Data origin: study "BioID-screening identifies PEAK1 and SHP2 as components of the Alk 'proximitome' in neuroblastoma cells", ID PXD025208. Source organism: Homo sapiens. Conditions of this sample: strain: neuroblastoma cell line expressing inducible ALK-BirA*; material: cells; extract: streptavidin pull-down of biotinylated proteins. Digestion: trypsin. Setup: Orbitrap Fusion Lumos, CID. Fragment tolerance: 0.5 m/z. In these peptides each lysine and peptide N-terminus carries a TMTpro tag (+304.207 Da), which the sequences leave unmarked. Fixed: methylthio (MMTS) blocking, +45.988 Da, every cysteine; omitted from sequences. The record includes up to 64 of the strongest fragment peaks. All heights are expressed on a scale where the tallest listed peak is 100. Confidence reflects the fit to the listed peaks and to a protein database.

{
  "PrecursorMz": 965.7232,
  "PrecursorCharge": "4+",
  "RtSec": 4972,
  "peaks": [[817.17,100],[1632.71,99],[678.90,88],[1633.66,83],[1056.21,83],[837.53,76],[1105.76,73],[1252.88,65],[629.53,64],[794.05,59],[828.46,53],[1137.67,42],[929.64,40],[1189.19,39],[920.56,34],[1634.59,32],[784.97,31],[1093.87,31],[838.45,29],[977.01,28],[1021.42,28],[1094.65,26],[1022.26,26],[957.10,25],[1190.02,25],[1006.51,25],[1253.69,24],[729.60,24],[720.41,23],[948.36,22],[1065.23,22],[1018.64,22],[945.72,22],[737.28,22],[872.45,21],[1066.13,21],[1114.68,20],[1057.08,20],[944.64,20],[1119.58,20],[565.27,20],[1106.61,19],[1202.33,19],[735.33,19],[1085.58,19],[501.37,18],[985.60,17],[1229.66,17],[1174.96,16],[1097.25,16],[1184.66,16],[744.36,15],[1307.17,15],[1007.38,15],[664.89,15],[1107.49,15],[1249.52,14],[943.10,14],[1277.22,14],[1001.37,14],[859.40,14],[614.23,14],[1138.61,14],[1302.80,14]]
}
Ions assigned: b6++ at 501.37; b7++ at 565.27; b8++ at 629.53; b9++ at 678.90; b10++ at 729.60; b4 at 735.33; y6 at 744.36; b11++ at 794.05; y14++ at 817.17; b12++ at 837.53; y7 at 859.40; b5 at 872.45; b14++ at 929.64; y17++ at 945.72; b6 at 1001.37; y8 at 1006.51; y8 isotope at 1007.38; b16++ at 1021.42; b17-H2O++ at 1056.21; b17++ at 1065.23; y20++ at 1093.87; b18-H2O++ at 1105.76; b18++ at 1114.68; y9 at 1119.58; y21++ at 1137.67; y22++ at 1202.33; a8 or b31+++ at 1229.66; b21++ at 1249.52; y23++ at 1252.88; y14 at 1632.71; y14 isotope at 1633.66
Leading candidate: SDVEHEQQVTESPSLASVPTADELFDFHIGDR (confidence 99%)
Calculated monoisotopic mass: 3858.8509 Da
Explained intensity: 63%
Bond coverage: 19 of 31
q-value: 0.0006
From protein: Centrosome-associated protein 350 (CEP350, Q5VT06)
Location: 2471-2502